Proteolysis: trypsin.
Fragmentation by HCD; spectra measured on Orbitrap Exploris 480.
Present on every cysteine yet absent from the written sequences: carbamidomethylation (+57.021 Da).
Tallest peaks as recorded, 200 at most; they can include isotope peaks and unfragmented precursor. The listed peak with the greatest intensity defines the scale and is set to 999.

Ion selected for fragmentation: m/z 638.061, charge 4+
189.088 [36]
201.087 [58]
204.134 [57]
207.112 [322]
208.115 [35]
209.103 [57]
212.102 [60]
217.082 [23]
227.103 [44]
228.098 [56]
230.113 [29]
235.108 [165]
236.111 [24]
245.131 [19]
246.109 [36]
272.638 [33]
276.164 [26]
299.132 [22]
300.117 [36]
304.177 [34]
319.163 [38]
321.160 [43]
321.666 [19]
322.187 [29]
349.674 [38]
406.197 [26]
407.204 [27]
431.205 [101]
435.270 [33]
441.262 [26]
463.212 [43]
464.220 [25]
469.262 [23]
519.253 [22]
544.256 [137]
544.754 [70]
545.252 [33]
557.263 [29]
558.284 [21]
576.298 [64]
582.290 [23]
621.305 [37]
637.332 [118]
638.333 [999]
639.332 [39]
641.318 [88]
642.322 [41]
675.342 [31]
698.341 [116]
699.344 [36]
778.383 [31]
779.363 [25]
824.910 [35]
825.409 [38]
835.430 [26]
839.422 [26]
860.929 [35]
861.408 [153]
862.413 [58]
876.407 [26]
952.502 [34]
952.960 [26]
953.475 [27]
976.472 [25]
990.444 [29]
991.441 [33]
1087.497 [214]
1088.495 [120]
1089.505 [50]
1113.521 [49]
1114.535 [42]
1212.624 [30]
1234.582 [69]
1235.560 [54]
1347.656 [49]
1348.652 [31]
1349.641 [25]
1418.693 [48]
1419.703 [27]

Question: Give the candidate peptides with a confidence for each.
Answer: YAESTESLIHALFPEYGPHMTR, probability 99%

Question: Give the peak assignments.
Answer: 207.112 = a_2; 1087.497 = y_9; 235.108 = b_2; 861.408 = y_7; 544.256 = y_4; 1088.495 = y_9 M+1; 698.341 = y_6; 431.205 = y_7 2+; 641.318 = y_5; 1234.582 = y_10; 862.413 = y_7 M+1; 201.087 = int(AE); 209.103 = int(HA); 1089.505 = y_9 M+2; 1113.521 = b_10-H2O; 1347.656 = y_11; 1418.693 = y_12; 227.103 = int(PE); 321.160 = y_5 2+; 642.322 = y_5 M+1; 349.674 = y_6 2+; 699.344 = y_6 M+1; 189.088 = int(ST); 208.115 = a_2 M+1; 272.638 = y_4 2+; 991.441 = y_8 M+1; 435.270 = int(LIHA); 1348.652 = y_11 M+1; 778.383 = y_13 2+; 990.444 = y_8; 557.263 = b_10-H2O 2+; 322.187 = int(IHA); 1419.703 = y_12 M+1; 407.204 = y_3; 276.164 = y_2; 976.472 = b_9-H2O; 236.111 = b_2 M+1; 217.082 = int(ES); 519.253 = y_13 3+